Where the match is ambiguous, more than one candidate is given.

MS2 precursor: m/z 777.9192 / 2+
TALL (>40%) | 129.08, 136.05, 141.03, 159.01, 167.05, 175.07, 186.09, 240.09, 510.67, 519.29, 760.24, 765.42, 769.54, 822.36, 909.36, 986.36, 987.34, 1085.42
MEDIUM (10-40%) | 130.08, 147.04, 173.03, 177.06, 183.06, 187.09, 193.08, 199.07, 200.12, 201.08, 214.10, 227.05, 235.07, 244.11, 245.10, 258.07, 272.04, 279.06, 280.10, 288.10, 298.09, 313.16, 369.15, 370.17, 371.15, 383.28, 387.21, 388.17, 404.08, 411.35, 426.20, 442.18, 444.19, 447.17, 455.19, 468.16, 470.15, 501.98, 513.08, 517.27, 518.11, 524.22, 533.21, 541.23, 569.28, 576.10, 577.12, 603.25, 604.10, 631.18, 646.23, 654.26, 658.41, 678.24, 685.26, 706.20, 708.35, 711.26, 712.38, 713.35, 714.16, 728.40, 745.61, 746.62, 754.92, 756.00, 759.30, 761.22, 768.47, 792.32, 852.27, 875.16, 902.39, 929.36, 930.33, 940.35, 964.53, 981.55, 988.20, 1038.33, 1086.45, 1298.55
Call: unidentified
Precursor neutral mass: 1553.824 Da

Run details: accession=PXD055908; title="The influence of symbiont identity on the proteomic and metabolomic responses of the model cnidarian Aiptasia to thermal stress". Sampled organism(s): Exaiptasia diaphana. Sample conditions: material: host tissue fraction (symbionts removed). Proteins were subjected to digestion with trypsin. Recorded with HCD fragmentation (instrument: Orbitrap Fusion Lumos). Fragment tolerance: 0.5 m/z.